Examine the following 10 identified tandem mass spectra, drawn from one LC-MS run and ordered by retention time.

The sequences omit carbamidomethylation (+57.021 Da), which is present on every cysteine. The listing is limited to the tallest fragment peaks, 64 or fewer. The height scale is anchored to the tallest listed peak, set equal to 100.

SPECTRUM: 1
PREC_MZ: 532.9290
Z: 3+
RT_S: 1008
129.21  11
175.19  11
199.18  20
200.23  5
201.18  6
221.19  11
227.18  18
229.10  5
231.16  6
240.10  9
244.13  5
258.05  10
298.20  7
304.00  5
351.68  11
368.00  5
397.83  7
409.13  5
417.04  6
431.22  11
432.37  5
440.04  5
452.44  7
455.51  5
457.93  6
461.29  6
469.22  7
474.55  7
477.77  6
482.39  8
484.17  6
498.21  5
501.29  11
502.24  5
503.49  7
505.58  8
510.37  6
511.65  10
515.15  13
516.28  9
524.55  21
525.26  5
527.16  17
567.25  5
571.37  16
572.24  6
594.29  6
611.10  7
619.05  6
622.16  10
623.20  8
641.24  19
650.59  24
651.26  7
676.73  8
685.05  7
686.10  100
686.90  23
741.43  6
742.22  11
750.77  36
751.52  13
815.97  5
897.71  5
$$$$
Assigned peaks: y1 at 175.19, y5 at 431.22, y7^2 at 351.68, y12^2 at 571.37, y13^2 at 622.16, y14^2 at 650.59, y15^2 at 686.10, y16^2 at 750.77, b2 at 227.18, b3 at 298.20, a2 at 199.18, b14^2 or y14-18^2 at 641.24, p-18^3 at 527.16
Candidate: PEAGTGAVPDRDGGAAR
Posterior probability: 99%
Monoisotopic mass: 1595.7652 Da
Protein match: Uncharacterized protein (TK0001_3295, A0A2N9AR89)
Location: 2-18
Observed mass: 1595.765 Da

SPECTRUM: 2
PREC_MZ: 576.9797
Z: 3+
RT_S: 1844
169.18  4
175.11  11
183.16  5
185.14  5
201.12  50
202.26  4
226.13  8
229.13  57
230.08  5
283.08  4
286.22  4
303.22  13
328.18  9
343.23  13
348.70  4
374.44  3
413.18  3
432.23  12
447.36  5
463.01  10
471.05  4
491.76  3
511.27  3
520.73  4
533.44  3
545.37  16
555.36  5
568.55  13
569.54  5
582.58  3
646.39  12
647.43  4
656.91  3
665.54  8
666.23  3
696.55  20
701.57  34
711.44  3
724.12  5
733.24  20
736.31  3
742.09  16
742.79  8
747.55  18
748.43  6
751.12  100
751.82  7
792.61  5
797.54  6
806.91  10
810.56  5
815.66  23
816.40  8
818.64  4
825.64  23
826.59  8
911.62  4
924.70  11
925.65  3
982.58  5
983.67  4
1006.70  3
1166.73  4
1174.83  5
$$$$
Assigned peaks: y1 at 175.11, y2 at 303.22, y3 at 432.23, y4 at 545.37, y5 at 646.39, y6 at 747.55, y13^2 at 701.57, y14^2 at 751.12, y15^2 at 815.66, b2 at 229.13, b3 at 328.18, b5 at 555.36, b8 at 810.56, b9 at 911.62, b10 at 982.58, b10^2 at 491.76, y2-17 at 286.22, y14-18^2 at 742.09, a2 at 201.12, y15-17^2 or y15-18^2 at 806.91, y5 M+1 at 647.43, y6 M+1 at 748.43, b10 M+1 at 983.67
Candidate: VEVARPASTATTIEQR
Posterior probability: 99%
Monoisotopic mass: 1727.9166 Da
Observed mass: 1727.917 Da

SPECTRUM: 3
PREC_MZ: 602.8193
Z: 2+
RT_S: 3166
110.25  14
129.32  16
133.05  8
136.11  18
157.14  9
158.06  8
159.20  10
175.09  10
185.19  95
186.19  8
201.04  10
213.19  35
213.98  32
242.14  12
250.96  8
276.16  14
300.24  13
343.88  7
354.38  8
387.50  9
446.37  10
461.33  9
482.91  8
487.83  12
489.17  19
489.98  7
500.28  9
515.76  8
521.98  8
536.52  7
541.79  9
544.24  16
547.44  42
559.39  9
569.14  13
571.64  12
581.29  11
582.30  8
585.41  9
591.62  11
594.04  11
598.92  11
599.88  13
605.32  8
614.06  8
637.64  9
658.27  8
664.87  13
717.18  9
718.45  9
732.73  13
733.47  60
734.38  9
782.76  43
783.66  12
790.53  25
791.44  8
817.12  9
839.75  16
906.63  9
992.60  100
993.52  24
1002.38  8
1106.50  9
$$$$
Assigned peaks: y1 at 175.09, y2 at 276.16, y4 at 446.37, y5 at 547.44, y6 at 733.47, y7 at 790.53, y9 at 992.60, b2 at 213.19, b3 at 300.24, b6 at 658.27, y1-18 at 157.14, a2 at 185.19, p-18^2 at 594.04, immonium W at 159.20, y6 M+1 at 734.38, y7 M+1 at 791.44, y9 M+1 at 993.52
Candidate: VLSDGWTAVTR
Posterior probability: 99%
Monoisotopic mass: 1203.6248 Da
Protein match: Methionine aminopeptidase (map, A0A1S1P462)
Location: 229-239
Observed mass: 1203.624 Da

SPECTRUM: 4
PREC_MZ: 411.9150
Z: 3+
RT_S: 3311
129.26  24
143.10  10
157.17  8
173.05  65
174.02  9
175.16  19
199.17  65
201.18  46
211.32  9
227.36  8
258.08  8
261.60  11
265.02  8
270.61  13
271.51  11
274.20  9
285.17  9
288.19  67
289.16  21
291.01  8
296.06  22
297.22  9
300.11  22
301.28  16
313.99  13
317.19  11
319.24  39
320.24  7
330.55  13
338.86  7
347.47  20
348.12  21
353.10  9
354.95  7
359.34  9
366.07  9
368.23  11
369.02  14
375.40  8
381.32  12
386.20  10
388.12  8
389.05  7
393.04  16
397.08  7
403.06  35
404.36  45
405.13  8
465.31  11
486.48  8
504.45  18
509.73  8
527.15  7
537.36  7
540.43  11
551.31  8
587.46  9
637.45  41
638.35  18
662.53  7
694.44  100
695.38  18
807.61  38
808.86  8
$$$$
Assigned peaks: y1 at 175.16, y2 at 288.19, y3 at 403.06, y5 at 637.45, y5^2 at 319.24, y7 at 807.61, y7^2 at 404.36, y9^2 at 504.45, b2 at 227.36, y1-18 at 157.17, y3-17 at 386.20, a2 at 199.17, b5^2 or y4^2 at 270.61, b7^2 or y6^2 at 348.12, b5 or y4 at 540.43, y6 or b7 at 694.44, y5 M+1 at 638.35
Candidate: ILSLIGPHDLR
Posterior probability: 99%
Monoisotopic mass: 1232.7241 Da
Observed mass: 1232.723 Da

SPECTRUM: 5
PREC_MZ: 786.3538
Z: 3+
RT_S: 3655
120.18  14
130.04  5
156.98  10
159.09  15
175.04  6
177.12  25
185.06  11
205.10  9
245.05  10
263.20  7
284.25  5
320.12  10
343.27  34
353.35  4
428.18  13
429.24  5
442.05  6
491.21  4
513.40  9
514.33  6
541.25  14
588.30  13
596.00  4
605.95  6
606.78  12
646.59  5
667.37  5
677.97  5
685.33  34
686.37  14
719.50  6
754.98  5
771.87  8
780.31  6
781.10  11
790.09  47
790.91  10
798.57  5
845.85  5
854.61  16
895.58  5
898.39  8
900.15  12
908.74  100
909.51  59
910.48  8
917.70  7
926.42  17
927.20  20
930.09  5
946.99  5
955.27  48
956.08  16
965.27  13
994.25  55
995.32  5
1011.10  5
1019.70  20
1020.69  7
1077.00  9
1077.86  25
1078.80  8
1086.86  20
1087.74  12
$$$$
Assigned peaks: y1 at 175.04, y5 at 491.21, y6 at 588.30, y7 at 685.33, y7^2 at 343.27, y8 at 798.57, y14^2 at 790.09, y15^2 at 854.61, y17^2 at 926.42, y18^2 at 955.27, y19^2 at 1019.70, y20^2 at 1077.00, b2 at 205.10, b3 at 320.12, y1-18 at 156.98, y7-18 at 667.37, a2 at 177.12, immonium F at 120.18, immonium W at 159.09, y7 M+1 at 686.37
Candidate: GFDEGGSEPRWPDELPPSGGDR
Posterior probability: 99%
Monoisotopic mass: 2356.0356 Da
Observed mass: 2356.040 Da

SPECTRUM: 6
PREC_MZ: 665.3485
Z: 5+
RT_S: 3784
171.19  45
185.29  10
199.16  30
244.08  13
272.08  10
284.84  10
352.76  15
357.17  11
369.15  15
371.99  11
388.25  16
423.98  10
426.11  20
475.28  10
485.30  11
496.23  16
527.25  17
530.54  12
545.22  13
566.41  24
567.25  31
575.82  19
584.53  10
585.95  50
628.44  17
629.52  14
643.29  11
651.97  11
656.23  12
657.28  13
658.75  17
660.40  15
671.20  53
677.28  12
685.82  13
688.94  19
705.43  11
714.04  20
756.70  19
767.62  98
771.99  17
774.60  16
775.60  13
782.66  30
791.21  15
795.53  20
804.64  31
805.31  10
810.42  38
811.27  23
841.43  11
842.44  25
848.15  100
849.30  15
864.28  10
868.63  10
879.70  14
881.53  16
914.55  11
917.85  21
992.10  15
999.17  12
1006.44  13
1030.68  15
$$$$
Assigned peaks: y4 at 496.23, y5 at 567.25, y8^2 at 423.98, y10 at 1030.68, y18^3 at 651.97, y22^3 at 810.42, y23^3 at 848.15, b2 at 199.16, b4 at 369.15, a2 at 171.19, y15^3 or a6 at 527.25
Candidate: VVIGADQVLECEGQVFHKPADLAAAHAHLAR
Posterior probability: 99%
Monoisotopic mass: 3321.7041 Da
Protein match: Nucleoside triphosphate pyrophosphatase (maf, A0AAX3WJJ6)
Location: 77-107
Observed mass: 3321.706 Da

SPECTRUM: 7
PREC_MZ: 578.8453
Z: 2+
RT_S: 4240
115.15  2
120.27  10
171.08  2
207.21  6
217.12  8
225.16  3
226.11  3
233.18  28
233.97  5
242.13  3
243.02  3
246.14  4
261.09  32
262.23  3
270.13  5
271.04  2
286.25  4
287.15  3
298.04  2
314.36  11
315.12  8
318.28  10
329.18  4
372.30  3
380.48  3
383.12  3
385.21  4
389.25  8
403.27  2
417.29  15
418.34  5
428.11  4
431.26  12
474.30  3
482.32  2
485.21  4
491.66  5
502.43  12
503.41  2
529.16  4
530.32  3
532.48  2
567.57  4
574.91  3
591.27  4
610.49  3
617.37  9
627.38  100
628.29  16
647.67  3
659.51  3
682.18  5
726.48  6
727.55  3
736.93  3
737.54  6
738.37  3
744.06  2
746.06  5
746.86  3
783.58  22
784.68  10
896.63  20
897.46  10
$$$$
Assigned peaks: y6 at 627.38, y6^2 at 314.36, y7 at 726.48, y8 at 783.58, y9 at 896.63, b2 at 261.09, b4 at 431.26, y4-17 at 385.21, b7-18 at 737.54, a2 at 233.18, a4 at 403.27, immonium F at 120.27, y6 M+1 at 628.29, y8 M+1 at 784.68, y9 M+1 at 897.46
Candidate: IFLGVPQIGGR
Posterior probability: 99%
Monoisotopic mass: 1155.6764 Da
Protein match: Transaldolase (tal, A0AAX3WE21)
Location: 560-570
Observed mass: 1155.676 Da

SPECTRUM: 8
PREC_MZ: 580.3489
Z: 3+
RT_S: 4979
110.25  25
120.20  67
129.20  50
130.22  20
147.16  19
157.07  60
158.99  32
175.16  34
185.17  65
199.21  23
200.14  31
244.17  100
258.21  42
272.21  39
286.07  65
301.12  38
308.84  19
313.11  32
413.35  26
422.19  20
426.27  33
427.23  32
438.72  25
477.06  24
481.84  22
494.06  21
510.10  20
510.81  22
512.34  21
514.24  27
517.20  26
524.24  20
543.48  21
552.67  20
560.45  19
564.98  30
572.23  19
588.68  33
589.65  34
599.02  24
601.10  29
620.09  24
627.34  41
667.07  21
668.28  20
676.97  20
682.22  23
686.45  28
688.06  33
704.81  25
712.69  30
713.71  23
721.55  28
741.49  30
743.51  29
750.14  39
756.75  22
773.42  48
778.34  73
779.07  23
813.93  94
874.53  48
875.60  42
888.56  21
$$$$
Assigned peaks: y1 at 147.16, y2 at 244.17, y6 at 686.45, y7 at 773.42, y11^2 at 601.10, y12^3 at 438.72, y14^2 at 778.34, y15^2 at 813.93, b2 at 185.17, b4 at 426.27, y1-18 at 129.20, a2 at 157.07, y13^2 or b7-17 at 721.55
Candidate: IALQLAKDISDTLLPK
Posterior probability: 99%
Monoisotopic mass: 1738.0240 Da
Protein match: Sulfite reductase [NADPH] hemoprotein beta-component (cysI, A9W4X6)
Location: 198-213
Observed mass: 1738.025 Da

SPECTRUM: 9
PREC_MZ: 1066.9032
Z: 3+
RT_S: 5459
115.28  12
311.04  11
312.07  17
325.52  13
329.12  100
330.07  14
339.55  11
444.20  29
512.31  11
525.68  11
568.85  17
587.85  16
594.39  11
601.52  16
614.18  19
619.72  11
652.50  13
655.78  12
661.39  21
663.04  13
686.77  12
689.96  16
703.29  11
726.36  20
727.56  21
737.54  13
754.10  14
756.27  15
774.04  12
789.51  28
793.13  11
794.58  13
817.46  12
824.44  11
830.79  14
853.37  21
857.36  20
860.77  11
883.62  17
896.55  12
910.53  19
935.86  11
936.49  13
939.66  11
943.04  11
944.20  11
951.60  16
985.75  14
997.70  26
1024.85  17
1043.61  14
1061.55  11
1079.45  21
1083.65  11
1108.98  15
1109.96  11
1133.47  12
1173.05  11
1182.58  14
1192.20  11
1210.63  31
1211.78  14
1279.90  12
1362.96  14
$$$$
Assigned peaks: y4 at 444.20, y6 at 614.18, y7 at 727.56, y9 at 883.62, y10 at 997.70, y13 at 1210.63, y22^2 at 939.66, y24^2 at 1024.85, b8 at 756.27, b15^2 at 661.39, b13-18 at 1133.47, b19-18^2 at 794.58, b23-18^2 at 936.49, b4-18 or y3-18 at 311.04, y3 or b4 at 329.12, y13 M+1 at 1211.78
Candidate: GAAEGDRVAGPIGGIVGGAVGGAVGGVNGVLGIDPGR
Posterior probability: 90%
Monoisotopic mass: 3197.6905 Da
Protein match: Uncharacterized protein (BK022_14800, A0A1S1P2Z8)
Location: 34-70
Observed mass: 3197.688 Da

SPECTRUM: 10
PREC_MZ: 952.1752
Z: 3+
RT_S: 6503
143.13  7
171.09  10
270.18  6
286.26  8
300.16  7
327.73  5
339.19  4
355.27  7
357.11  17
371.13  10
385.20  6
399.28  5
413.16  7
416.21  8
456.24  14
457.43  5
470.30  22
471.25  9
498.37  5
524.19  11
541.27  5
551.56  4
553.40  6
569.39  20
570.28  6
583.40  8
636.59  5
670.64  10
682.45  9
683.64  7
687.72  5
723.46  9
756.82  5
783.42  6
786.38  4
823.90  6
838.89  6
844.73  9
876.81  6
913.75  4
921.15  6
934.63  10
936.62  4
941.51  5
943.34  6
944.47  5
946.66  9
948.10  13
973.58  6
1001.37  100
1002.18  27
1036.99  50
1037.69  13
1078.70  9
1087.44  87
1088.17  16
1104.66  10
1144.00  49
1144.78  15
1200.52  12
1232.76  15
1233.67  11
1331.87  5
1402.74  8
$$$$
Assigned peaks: y4 at 416.21, y8 at 844.73, y9 at 973.58, y10 at 1104.66, y11 at 1232.76, y13 at 1402.74, y19^2 at 1001.37, y20^2 at 1036.99, y21^2 at 1087.44, y22^2 at 1144.00, y23^2 at 1200.52, b2 at 171.09, b3 at 270.18, b4 at 385.20, b5 at 456.24, b6 at 569.39, b7 at 682.45, b8 at 783.42, b19^2 at 941.51, y4-17 at 399.28, a2 at 143.13, p-18^3 at 946.66, b5 M+1 at 457.43, b6 M+1 at 570.28, y11 M+1 at 1233.67
Candidate: AVVDALITAPGLMAEAVKMEAEVEGLAR
Posterior probability: 99%
Monoisotopic mass: 2853.4980 Da
Protein match: Glutamine--fructose-6-phosphate aminotransferase [isomerizing] (glmS, A0AAX3WDS7)
Location: 431-458
Observed mass: 2853.504 Da

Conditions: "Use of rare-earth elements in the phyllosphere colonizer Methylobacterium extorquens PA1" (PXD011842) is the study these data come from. The specimen is from Methylorubrum extorquens PA1. Sample details: strain: PA1; material: bacterial cells. Protease for the digest: trypsin. Precursors were fragmented using HCD; instrument: Orbitrap Fusion. Fragment tolerance: 0.5 m/z.